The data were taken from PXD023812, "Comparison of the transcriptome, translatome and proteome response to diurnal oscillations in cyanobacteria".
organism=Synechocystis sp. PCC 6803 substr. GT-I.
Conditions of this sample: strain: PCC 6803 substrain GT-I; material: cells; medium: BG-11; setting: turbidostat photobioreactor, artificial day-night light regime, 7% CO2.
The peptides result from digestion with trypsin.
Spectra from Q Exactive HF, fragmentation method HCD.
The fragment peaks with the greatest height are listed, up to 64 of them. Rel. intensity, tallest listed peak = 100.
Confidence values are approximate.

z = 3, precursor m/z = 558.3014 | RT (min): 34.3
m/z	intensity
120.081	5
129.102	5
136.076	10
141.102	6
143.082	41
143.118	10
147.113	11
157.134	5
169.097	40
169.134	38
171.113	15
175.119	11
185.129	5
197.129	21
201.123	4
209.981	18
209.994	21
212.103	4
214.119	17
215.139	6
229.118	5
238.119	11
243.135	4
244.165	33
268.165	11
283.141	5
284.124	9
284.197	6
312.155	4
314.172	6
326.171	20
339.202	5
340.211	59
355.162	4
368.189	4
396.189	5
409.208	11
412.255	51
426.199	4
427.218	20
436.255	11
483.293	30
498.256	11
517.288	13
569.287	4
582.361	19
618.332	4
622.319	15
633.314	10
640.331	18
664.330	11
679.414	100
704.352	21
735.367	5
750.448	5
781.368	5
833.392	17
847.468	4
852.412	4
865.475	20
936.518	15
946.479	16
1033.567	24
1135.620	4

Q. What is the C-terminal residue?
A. Lysine, K.

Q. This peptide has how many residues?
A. The peptide is 18 residues long.

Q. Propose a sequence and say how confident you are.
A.
* AAAPVETPAS(fo)APVAPAPK 0.90

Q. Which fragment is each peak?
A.
147.113 y1
244.165 y2
412.255 y4
483.293 y5
582.361 y6
679.414 y7
340.211 y7++
750.448 y8
865.475 y9
936.518 y10
1033.567 y11
517.288 y11++
143.082 b2
214.119 b3
640.331 b7
129.102 y1-H2O
847.468 y9-H2O
622.319 b7-H2O
141.102 int(AP-CO)
143.118 int(VA-CO)
169.097 int(AP)
169.134 int(PV-CO)
171.113 int(VA)
197.129 int(PV)
201.123 int(VE-CO)
229.118 int(VE)
268.165 int(APV)
284.124 int(PAS(fo))
326.171 int(PVE)
339.202 int(AAPV)
355.162 int(PAS(fo)A)
427.218 int(PVET)
436.255 int(PVAPA)

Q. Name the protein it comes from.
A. Sll1873 protein (sll1873, P74135), residues 61 to 78.